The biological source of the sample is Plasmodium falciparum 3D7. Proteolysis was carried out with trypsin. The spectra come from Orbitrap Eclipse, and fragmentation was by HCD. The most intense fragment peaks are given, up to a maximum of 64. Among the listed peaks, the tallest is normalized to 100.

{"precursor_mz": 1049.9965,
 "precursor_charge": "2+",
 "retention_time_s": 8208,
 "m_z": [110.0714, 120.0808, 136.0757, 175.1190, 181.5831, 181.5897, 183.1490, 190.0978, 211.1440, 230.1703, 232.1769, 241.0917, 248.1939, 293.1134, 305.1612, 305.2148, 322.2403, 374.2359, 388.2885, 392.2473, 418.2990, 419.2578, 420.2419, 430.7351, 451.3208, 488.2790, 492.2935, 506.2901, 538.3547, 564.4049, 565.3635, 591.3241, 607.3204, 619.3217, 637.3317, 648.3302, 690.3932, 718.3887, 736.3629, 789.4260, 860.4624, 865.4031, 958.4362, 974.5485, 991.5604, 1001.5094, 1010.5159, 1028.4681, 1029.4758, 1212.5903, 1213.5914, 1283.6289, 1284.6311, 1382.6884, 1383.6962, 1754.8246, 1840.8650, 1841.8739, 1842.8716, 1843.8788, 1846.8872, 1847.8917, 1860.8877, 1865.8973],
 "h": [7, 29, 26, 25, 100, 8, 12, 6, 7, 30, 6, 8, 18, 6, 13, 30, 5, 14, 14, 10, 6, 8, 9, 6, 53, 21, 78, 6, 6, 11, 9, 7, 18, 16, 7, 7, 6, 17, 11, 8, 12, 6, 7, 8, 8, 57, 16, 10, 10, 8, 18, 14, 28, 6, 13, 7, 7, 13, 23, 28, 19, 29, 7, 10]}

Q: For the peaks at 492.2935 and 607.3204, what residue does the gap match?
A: Here the gap is 115.0269, a match for aspartate (D) with its residue mass of 115.0269.

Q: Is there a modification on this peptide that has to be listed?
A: Yes - a TMTpro tag on the N-terminus and phosphorylation on S1.

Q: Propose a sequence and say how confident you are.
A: [TMTpro]-S[Phospho]NMVAAIYEEDAVFR [0.99]

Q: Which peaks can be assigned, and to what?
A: 492.2935 -> y_4 | 305.2148 -> whole tag | 120.0808 -> imm F | 136.0757 -> imm Y | 175.1190 -> y_1 | 488.2790 -> b_2-H3PO4 | 607.3204 -> y_5 | 718.3887 -> b_4-H3PO4 | 619.3217 -> b_3-H3PO4 | 1283.6289 -> y_11 | 305.1612 -> y_2-NH3 | 860.4624 -> b_6-H3PO4 | 736.3629 -> y_6 | 1029.4758 -> y_8 13C | 1028.4681 -> y_8 | 1212.5903 -> y_10 | 789.4260 -> b_5-H3PO4 | 958.4362 -> b_6 | 1382.6884 -> y_12 | 865.4031 -> y_7

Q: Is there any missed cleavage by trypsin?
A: Missed sites: 0.